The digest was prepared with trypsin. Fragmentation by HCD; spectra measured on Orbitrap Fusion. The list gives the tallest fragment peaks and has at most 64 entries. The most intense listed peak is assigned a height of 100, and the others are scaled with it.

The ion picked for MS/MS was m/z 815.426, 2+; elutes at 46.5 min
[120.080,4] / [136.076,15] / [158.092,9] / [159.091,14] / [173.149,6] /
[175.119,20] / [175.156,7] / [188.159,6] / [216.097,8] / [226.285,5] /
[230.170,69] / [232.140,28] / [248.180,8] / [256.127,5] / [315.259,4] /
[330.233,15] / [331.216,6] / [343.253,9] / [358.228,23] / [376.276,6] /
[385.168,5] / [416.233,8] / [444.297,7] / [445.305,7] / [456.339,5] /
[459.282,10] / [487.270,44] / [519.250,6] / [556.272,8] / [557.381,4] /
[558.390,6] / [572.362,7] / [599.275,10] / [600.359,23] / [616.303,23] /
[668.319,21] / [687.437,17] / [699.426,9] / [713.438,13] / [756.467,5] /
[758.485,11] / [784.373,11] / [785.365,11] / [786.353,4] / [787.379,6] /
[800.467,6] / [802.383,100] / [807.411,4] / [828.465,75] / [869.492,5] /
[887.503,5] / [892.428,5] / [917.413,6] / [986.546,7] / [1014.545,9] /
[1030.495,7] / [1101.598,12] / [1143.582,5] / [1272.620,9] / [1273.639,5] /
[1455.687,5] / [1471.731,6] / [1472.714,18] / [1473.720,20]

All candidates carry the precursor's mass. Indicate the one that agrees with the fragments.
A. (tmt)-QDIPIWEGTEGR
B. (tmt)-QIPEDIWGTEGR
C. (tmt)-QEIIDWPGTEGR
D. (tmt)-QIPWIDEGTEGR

(C)
Looking at matched b and y ions, we get 5 for A, 5 for B, 15 for C and 5 for D.

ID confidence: 99%
Fragment assignments: {"y_1-NH3": 158.092, "imm W": 159.091, "y_1": 175.119, "cleaved tag": 230.170, "y_2": 232.140, "PGT internal": 256.127, "a_1": 330.233, "b_1": 358.228, "PGTE internal": 385.168, "b_2": 487.270, "y_5": 519.250, "a_3": 572.362, "y_6-NH3": 599.275, "b_3": 600.359, "y_6": 616.303, "b_4": 713.438, "y_7-H2O": 784.373, "a_5": 800.467, "y_7": 802.383, "b_5": 828.465, "y_8": 917.413, "a_6": 986.546, "b_6": 1014.545, "y_9": 1030.495, "y_10": 1143.582, "y_11": 1272.620}